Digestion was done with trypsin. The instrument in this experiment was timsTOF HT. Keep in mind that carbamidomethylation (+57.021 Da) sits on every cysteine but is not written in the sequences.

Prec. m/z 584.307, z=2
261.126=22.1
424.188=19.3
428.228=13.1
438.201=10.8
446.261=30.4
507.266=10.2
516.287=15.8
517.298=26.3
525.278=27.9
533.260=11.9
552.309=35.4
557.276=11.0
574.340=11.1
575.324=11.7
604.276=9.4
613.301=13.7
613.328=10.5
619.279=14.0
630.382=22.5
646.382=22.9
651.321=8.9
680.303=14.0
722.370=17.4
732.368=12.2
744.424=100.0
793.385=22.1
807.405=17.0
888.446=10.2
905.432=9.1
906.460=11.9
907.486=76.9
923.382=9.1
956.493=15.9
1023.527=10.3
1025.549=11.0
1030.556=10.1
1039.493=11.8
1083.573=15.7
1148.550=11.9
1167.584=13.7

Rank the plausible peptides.
1. M(+15.99)LYNLALEGK (secure, 99%)

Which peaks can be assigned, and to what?
b2+	261.126
b3+	424.188
y4+	446.261
y5+	517.298
precursor-CH4SO++	552.309
y6+	630.382
b5+	651.321
y7+	744.424
y8+	907.486